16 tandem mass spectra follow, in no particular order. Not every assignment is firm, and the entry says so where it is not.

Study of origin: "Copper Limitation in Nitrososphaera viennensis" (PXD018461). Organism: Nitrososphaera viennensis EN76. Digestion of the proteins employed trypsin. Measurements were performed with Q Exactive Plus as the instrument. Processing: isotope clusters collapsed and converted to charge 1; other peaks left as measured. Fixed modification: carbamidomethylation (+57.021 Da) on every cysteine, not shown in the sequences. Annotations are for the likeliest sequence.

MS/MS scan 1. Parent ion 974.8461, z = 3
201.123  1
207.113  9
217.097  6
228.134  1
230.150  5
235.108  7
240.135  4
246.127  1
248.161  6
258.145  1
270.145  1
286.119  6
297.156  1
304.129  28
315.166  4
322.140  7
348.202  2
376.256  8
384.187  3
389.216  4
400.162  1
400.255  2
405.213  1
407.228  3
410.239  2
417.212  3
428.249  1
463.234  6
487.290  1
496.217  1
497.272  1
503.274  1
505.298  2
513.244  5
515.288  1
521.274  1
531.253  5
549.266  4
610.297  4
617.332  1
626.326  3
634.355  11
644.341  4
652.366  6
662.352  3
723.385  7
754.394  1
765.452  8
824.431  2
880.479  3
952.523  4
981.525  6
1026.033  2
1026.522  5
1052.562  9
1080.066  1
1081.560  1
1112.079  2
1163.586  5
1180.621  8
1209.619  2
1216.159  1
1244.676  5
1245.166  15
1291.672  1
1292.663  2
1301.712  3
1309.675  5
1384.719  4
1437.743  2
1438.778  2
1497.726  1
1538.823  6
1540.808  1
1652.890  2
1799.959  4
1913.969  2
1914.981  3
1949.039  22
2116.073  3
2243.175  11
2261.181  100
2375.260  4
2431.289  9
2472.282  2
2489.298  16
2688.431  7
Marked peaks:
internal SL 201.123
a2 207.113
b2-H2O 217.097
internal LGG 228.134
y2-H2O 230.150
b2 235.108
internal KE-H2O 240.135
y2 248.161
internal KE 258.145
b3-H2O 304.129
internal SLGG 315.166
b3 322.140
internal PLH 348.202
y3 376.256
internal HDF 400.162
internal FEK 405.213
b4-H2O 417.212
y4-H2O 487.290
y4 505.298
internal LHDF 513.244
a6 521.274
b6-H2O 531.253
b6 549.266
internal PLHDF 610.297
y5-H2O 634.355
b7-H2O 644.341
y5 652.366
b7 662.352
internal PLHDFI 723.385
y6 765.452
y7 880.479
y8 981.525
y17^2+ 1026.033
y9 1052.562
y10-NH3 1163.586
y10 1180.621
b22^2+ 1209.619
y21^2+ 1216.159
y11 1309.675
b13 1384.719
y12 1437.743
y13 1538.823
y16 1913.969
y16 isotope 1914.981
y19-H2O 2243.175
y19 2261.181
y21 2431.289
y24 2688.431
Best candidate: FSSLGGIPLHDFITKEQATDIFEKTK (0.99)
From protein: Malate dehydrogenase (mdh, A0A060HG74)
Residues the ladder does not order: F1-S2, L4-G5, P8-L9, D11-I13, T25-K26

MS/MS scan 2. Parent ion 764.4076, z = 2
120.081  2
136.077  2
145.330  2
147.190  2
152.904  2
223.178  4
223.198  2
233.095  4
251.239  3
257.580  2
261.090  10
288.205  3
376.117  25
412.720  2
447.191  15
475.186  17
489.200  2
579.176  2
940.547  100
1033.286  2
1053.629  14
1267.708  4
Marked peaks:
a2 233.095
b2 261.090
y2 288.205
b3 376.117
a4 447.191
b4 475.186
y8 940.547
y9 1053.629
Best candidate: MEDVIPALIEELR (0.90)
From protein: Putative electron transfer flavoprotein, subunit alpha (etfA, A0A060HFD4)
Residues the ladder does not order: M1-E2, P6-E11, L12-R13

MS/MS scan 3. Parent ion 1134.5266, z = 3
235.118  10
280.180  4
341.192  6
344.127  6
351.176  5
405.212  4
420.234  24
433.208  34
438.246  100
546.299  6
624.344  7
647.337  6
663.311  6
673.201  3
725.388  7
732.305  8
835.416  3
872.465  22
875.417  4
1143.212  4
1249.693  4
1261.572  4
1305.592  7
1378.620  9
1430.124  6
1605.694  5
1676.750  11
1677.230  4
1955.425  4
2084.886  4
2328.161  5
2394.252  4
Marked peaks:
internal PH 235.118
y3 341.192
internal PMD 344.127
a4 405.212
y4-H2O 420.234
b4 433.208
y4 438.246
y6 624.344
b6 647.337
y7 725.388
internal PMDMEK 732.305
y8 872.465
y14 1605.694
y15 1676.750
Best candidate: GFIDLTFSPMDMEKLANNCDMVFTSVPHGK (0.90)
From protein: Putative [LysW]-L-2-aminoadipate/[LysW]-L-glutamate phosphate reductase (argC, A0A060HRX8)
Residues the ladder does not order: G1-D4, L5-T6, F7-L15, N17-V22, S25-V26, H28-K30

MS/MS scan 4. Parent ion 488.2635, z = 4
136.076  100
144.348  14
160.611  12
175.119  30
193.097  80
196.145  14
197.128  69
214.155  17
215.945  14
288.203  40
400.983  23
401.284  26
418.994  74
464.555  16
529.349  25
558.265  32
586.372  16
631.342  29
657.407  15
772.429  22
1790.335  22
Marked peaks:
immonium Y 136.076
y1 175.119
a2 214.155
y2 288.203
y3 401.284
y5 529.349
b5-H2O 558.265
y6 586.372
y12^2+ 631.342
y7 657.407
y8 772.429
Best candidate: QIGYNLSHHKDAGGAIIR (0.90)
From protein: Small ribosomal subunit protein eS19 (rps19e, A0A060HNG4)
Residues the ladder does not order: Q1-L6, S7-K10, G14-A15

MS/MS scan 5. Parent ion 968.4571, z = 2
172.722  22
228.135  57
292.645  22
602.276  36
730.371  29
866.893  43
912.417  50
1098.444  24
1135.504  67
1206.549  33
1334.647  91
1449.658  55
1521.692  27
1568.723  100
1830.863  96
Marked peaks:
b3 228.135
b7 602.276
b8 730.371
y9 1135.504
y10 1206.549
y11 1334.647
y12 1449.658
b15 1568.723
b17 1830.863
Best candidate: LGGSTADKAGFREYDYVS (0.90)
From protein: Putative hydroxymethylglutaryl-CoA synthase (hcs, A0A060HLX3)
Residues the ladder does not order: L1-G3, S4-A6, G10-D15, Y16-V17

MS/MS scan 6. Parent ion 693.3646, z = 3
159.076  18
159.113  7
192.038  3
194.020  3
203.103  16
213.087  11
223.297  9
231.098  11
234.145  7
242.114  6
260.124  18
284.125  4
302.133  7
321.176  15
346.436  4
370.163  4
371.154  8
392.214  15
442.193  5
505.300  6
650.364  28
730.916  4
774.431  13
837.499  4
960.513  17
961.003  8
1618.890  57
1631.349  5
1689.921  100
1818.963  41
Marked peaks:
b2 159.076
internal TE-CO 203.103
internal TE-H2O 213.087
internal TE 231.098
y2 234.145
b3-H2O 242.114
b3 260.124
internal ATE-H2O 284.125
internal ATE 302.133
y3 321.176
b4-H2O 371.154
y4 392.214
b5-H2O 442.193
y5 505.300
y13^2+ 730.916
y14^2+ 774.431
y18^2+ 960.513
y15 1618.890
y16 1689.921
y17 1818.963
Best candidate: SATEAASMILRIDDVIASSK (0.99)
From protein: Archaeal thermosome (thsA, A0A060HVX6)
Residues the ladder does not order: S1-A2, M8-V15, S19-K20

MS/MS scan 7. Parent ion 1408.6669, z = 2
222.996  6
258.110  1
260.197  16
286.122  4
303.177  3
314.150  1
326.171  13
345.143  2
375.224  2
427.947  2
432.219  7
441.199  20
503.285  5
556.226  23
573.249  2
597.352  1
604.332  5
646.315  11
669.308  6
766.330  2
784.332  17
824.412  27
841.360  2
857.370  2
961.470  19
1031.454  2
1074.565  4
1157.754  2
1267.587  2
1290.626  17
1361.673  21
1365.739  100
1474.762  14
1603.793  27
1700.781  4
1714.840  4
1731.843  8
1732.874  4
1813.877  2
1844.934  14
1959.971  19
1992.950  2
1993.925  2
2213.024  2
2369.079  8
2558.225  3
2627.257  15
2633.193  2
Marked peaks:
internal QE 258.110
y2 260.197
b3 286.122
internal PLD 326.171
internal TGAD 345.143
y3 375.224
internal PLDD 441.199
y5 503.285
internal PLDDD 556.226
y6 604.332
internal PLDDDI 669.308
y8 824.412
b8 857.370
y9 961.470
y10 1074.565
y12 1290.626
y13 1361.673
y14 1474.762
y15 1603.793
y16-NH3 1714.840
y16 1731.843
y17 1844.934
y18 1959.971
b18 1992.950
b20 2213.024
Best candidate: GMPLDDDIDLQELASELHGYTGADIK (0.99)
From protein: AAA family ATPase, CDC48 subfamily (cdc48-1, A0A060HGR4)
Residues the ladder does not order: G1-P3, L4-I8, S15-E16, G19-Y20, G22-A23, I25-K26

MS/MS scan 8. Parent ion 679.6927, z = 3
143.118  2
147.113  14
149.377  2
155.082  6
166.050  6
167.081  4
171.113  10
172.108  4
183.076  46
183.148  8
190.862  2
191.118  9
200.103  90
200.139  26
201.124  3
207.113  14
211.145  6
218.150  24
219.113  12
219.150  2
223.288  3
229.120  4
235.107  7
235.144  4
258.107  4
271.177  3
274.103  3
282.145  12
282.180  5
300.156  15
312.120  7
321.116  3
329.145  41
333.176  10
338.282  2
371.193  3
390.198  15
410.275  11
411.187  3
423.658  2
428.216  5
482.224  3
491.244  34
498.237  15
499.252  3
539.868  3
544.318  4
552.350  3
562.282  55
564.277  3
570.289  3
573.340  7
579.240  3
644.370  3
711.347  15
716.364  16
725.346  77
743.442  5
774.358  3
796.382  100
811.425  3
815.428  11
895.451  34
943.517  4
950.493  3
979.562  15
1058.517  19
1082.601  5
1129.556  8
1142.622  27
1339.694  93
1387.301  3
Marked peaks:
internal VA-CO 143.118
y1 147.113
internal VA 171.113
a2 172.108
b2-NH3 183.076
internal PL-CO 183.148
b2 200.103
y2-H2O 200.139
y2-NH3 201.124
internal AY-CO 207.113
internal PL 211.145
y2 218.150
internal EV 229.120
internal AY 235.107
internal QE 258.107
internal AAK 271.177
internal TGD 274.103
internal EVA-H2O 282.145
internal PLA 282.180
internal EVA 300.156
b3-NH3 312.120
b3 329.145
y3 333.176
internal EVAA 371.193
y4 390.198
internal AKPL 410.275
b4-NH3 411.187
b4 428.216
b5-NH3 482.224
y5 491.244
b5 499.252
y6 562.282
b6 570.289
y7 725.346
y8 796.382
b16-H2O^2+ 815.428
y9 895.451
b10 979.562
y10 1058.517
y11 1129.556
b11 1142.622
y13 1339.694
Best candidate: AQEVAAKPLAYVAYATGDAK (0.99)
From protein: Histidine--tRNA ligase (hisS, A0A060HMQ5)
Residues the ladder does not order: A1-Q2, P8-L9

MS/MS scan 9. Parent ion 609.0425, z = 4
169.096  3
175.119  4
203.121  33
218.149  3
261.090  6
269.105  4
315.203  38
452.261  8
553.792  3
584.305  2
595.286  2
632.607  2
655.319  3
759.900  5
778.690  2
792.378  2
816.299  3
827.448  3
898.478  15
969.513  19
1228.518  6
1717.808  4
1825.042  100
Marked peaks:
internal PA 169.096
a2 203.121
y2 218.149
internal ME 261.090
internal MH 269.105
y3 315.203
y4 452.261
y10^2+ 553.792
y14^2+ 759.900
y21^3+ 778.690
y7 827.448
y8 898.478
y9 969.513
Best candidate: VMEMHGETPPAFHAAFVEHPAK (0.90)
From protein: Uncharacterized protein (NVIE_018750, A0A060HLN2)
Residues the ladder does not order: M2-T8, P9-F12, F16-E18, A21-K22

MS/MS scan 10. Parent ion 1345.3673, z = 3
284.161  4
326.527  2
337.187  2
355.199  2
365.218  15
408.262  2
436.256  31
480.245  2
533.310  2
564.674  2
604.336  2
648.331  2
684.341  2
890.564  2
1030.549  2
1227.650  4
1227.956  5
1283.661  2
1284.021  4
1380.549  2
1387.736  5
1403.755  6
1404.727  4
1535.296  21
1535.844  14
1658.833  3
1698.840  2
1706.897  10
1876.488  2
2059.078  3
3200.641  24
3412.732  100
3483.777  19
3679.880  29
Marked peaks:
b3 284.161
b4-H2O 337.187
b4 355.199
internal VPAP 365.218
internal PAPVA 436.256
internal PVAPD 480.245
y5 533.310
b7-H2O 604.336
y13 1403.755
y29^2+ 1535.296
y32^2+ 1706.897
y19 2059.078
y30 3200.641
y32 3412.732
y33 3483.777
y35 3679.880
Best candidate: SVPAPVAPDMPQAGTLSIQDVQSLLDSIESARVQSLSAR (0.60)

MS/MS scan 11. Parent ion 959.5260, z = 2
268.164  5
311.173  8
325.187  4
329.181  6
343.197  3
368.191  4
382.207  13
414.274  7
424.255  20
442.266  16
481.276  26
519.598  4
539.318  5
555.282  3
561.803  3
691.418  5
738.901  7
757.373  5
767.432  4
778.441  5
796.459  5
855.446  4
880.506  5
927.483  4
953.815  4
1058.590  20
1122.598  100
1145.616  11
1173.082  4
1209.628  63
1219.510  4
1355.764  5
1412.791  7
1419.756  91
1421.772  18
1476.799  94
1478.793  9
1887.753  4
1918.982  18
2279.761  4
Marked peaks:
internal LGP 268.164
b4-H2O 311.173
b4 329.181
a5 414.274
b5-H2O 424.255
b5 442.266
b6-H2O 481.276
y10^2+ 561.803
b8-H2O 691.418
y14^2+ 738.901
b9-H2O 778.441
b9 796.459
y7 855.446
y10 1122.598
y11 1209.628
y13-CH4SO 1355.764
y14-CH4SO 1412.791
y13 1419.756
y14 1476.799
Best candidate: AVGTLGPISPAVVM(ox)YTVAR (0.90)
From protein: 50S ribosomal protein L3 (rpl3p, A0A060HGI5)
Residues the ladder does not order: A1-T4, P7-I8, P10-V12, V13-R19

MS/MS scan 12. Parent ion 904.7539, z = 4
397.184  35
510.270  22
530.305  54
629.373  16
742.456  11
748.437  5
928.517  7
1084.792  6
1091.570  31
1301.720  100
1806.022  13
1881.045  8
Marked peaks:
internal PGGAN 397.184
internal PGGANL 510.270
y5 530.305
y6 629.373
y7 742.456
b7 748.437
y9 928.517
y10 1091.570
y12 1301.720
b17 1806.022
Best candidate: ALIHALEKEGVDIVFGLPGGANLPIYDALVGANLR (0.60)

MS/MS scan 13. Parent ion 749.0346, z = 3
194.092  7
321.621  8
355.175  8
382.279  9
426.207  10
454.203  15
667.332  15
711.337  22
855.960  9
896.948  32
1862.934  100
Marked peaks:
a5 426.207
b5 454.203
y15^3+ 667.332
b7 711.337
y14 1862.934
Best candidate: TGSHAEKIPQNRDWWYTR (0.60)

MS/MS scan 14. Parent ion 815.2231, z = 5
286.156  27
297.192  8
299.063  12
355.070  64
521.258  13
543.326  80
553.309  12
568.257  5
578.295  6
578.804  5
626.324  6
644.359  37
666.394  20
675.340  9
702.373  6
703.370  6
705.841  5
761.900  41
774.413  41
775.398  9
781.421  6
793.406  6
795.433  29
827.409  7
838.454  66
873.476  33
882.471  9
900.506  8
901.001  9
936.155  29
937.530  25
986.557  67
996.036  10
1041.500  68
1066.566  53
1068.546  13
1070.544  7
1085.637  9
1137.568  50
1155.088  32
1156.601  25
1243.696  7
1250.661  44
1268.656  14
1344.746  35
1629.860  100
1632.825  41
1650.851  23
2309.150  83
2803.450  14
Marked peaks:
internal PAK 297.192
y5 543.326
internal PAKQQ 553.309
b10^2+ 578.295
b11-NH3^2+ 626.324
internal PAKQQI 666.394
y13-H2O^2+ 702.373
y14^2+ 761.900
b14-NH3^2+ 774.413
y7 781.421
y8 838.454
y16-H2O^2+ 873.476
y16^2+ 882.471
y9 937.530
y10 1066.566
b9 1068.546
b10-H2O 1137.568
b20^2+ 1155.088
b11-H2O 1250.661
b11 1268.656
y15-H2O 1632.825
y15 1650.851
b20 2309.150
Best candidate: LQTNLHDFVSIPAKQQIEMDIQTQNIEVGHTPASIR (0.90)
From protein: 5-formaminoimidazole-4-carboxamide-1-(Beta)-D-ribofuranosyl 5'-monophosphate ligase (purP2, A0A060HJW3)
Residues the ladder does not order: L1-V9, P12-D20, T23-I26, H30-T31, P32-R36

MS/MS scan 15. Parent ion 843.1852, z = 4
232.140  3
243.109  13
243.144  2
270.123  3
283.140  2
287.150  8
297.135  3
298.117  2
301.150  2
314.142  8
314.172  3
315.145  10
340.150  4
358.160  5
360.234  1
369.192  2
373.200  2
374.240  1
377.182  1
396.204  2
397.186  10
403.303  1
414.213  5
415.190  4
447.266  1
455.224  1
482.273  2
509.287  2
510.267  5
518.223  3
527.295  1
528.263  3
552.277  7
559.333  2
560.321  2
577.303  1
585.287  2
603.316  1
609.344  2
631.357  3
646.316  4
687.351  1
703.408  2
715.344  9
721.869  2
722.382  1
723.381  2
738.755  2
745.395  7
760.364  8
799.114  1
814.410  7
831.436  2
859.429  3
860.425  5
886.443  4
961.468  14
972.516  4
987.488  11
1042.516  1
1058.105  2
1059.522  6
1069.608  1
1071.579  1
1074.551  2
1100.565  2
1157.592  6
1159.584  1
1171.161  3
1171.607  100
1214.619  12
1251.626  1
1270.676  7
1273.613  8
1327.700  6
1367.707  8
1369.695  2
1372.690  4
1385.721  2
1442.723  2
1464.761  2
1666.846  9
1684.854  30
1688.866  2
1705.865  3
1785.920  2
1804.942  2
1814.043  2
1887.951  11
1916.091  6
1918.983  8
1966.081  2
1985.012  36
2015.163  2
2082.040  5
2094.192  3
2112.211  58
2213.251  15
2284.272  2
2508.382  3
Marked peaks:
y2 232.140
internal NK 243.144
internal SVN-H2O 283.140
a2 287.150
b2-H2O 297.135
b2-NH3 298.117
internal SVN 301.150
b2 315.145
y3 360.234
y7^2+ 373.200
internal VNY 377.182
b3-H2O 396.204
b3-NH3 397.186
b3 414.213
internal PGSVN 455.224
b4-H2O 509.287
b4-NH3 510.267
internal PSGFE 518.223
b4 527.295
internal PPGSVN 552.277
y5 559.333
y11-H2O^2+ 577.303
b5-NH3 609.344
b6-NH3 723.381
y7 745.395
y8 860.425
y9 961.468
y10 1074.551
y22^2+ 1159.584
y11 1171.607
y24^2+ 1251.626
y12 1270.676
b12-H2O 1367.707
y26^2+ 1372.690
b12 1385.721
b13-H2O 1464.761
b16-H2O 1705.865
b17-H2O 1804.942
y18 1887.951
b18-H2O 1918.983
y19 1985.012
b19-H2O 2082.040
Best candidate: QWVIVNKPSGFEPPGSVNYVPITDGEQAKGR (0.99)
From protein: 30S ribosomal protein S3ae (rps3ae, A0A060HH27)
Residues the ladder does not order: Q1-W2, N6-K7, P8-S9, G10-E12, P14-Y19, G25-E26, Q27-A28, G30-R31

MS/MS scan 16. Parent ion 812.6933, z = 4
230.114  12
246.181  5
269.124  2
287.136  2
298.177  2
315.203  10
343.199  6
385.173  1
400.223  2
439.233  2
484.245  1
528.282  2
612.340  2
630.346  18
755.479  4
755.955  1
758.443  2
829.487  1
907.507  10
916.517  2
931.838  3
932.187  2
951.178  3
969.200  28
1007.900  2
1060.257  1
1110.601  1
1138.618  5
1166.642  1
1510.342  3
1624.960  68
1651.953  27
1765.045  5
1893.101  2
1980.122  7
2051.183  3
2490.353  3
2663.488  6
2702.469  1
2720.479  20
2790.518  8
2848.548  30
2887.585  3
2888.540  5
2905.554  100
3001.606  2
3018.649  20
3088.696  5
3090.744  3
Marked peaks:
b3 230.114
y2 246.181
internal ASQ-H2O 269.124
internal ASQ 287.136
a4 315.203
b4 343.199
internal PGTE 385.173
b5 400.223
b6-H2O 439.233
internal PGTEV 484.245
b7 528.282
y6-H2O 612.340
y6 630.346
y7 758.443
y8 829.487
y27^3+ 907.507
y9 916.517
y30^3+ 969.200
b25^2+ 1166.642
y16 1651.953
y17 1765.045
y18 1893.101
y19 1980.122
y20 2051.183
b27 2490.353
y26 2663.488
y27-H2O 2702.469
y27 2720.479
y29 2848.548
y30-H2O 2887.585
y30-NH3 2888.540
y30 2905.554
y31-NH3 3001.606
y31 3018.649
Best candidate: ASALGGAGGGDRNLASQIPGRVVNISAKPGTEVK (0.90)
From protein: Biotin carboxyl carrier protein of putative acetyl-CoA/ propionyl-CoA carboxylase (accA, A0A060HPY2)
Residues the ladder does not order: A1-A3, G6-A7, G9-L14, P19-I25, P29-E32, V33-K34